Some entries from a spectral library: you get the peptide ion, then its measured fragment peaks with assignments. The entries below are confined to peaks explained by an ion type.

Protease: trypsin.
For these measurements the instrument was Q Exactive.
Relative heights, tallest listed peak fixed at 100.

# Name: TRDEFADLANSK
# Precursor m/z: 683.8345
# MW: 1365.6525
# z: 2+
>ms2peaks
120.081 <5%> <imm. F>
129.102 <74%> <y1-H2O>
130.086 <14%> <y1-NH3>
147.113 <21%> <y1>
157.133 <10%> <int(LA-CO)>
185.128 <9%> <int(LA)>
186.087 <4%> <int(AN)>
201.123 <6%> <int(DL-CO)>
202.082 <5%> <int(NS)>
216.134 <14%> <y2-H2O>
229.117 <4%> <int(DL)>
234.145 <42%> <y2>
241.130 <10%> <b2-NH3>
258.156 <4%> <b2>
330.178 <4%> <y3-H2O>
331.161 <13%> <y3-NH3>
348.188 <19%> <y3>
373.182 <8%> <b3>
402.199 <5%> <y4-NH3>
418.181 <5%> <b7++>
419.227 <11%> <y4>
502.226 <10%> <b4>
532.310 <11%> <y5>
649.293 <8%> <b5>
675.325 <7%> <p-NH3++>
692.331 <3%> <a6>
720.330 <7%> <b6>
835.357 <100%> <b7>
948.442 <22%> <b8>
991.486 <14%> <a9>
1019.481 <23%> <b9>
1105.524 <5%> <a10>
1133.523 <15%> <b10>
Probability: 99%

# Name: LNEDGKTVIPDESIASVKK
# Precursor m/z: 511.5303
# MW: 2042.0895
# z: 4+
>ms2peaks
129.102 <100%> <y1-H2O>
130.086 <13%> <y1-NH3>
147.113 <16%> <y1>
200.139 <7%> <a2>
211.107 <8%> <b2-NH3>
228.134 <13%> <b2>
257.196 <6%> <y2-H2O>
275.208 <20%> <y2>
332.107 <5%> <int(DES)>
342.130 <19%> <int(PDE)>
374.276 <4%> <y3>
429.161 <11%> <int(PDES)>
461.308 <14%> <y4>
532.346 <30%> <y5>
537.296 <12%> <y10++>
645.428 <7%> <y6>
732.461 <10%> <y7>
839.426 <5%> <b8-H2O>
840.415 <7%> <b8-NH3>
857.440 <10%> <b8>
861.507 <7%> <y8>
970.513 <5%> <b9>
976.529 <11%> <y9>
1073.585 <10%> <y10>
Probability: 99%

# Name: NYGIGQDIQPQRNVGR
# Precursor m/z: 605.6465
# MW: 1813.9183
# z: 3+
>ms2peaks
136.076 <95%> <imm. Y>
143.118 <17%> <int(GI-CO)>
158.092 <6%> <y1-NH3>
171.112 <10%> <int(GI)>
175.119 <32%> <y1>
186.087 <11%> <int(GQ)>
201.123 <15%> <int(DI-CO)>
226.118 <6%> <int(QP)>
229.118 <7%> <int(DI)>
232.139 <8%> <y2>
244.093 <7%> <int(QD)>
250.119 <100%> <a2>
261.087 <28%> <b2-NH3>
278.114 <65%> <b2>
301.114 <26%> <int(GQD)>
318.108 <12%> <b3-NH3>
335.135 <40%> <b3>
413.735 <19%> <y7++>
445.250 <9%> <y4>
477.765 <8%> <y8++>
534.307 <94%> <y9++>
591.822 <20%> <y10++>
655.845 <9%> <y11++>
675.850 <6%> <y12-NH3++>
676.351 <7%> <y12-NH3++ M+1>
684.360 <93%> <y12++>
740.903 <20%> <y13++>
760.898 <8%> <y14-NH3++>
769.413 <86%> <y14++>
809.439 <59%> <y7-NH3>
826.470 <8%> <y7>
937.503 <12%> <y8-NH3>
1165.604 <6%> <y10-NH3>
Probability: 99%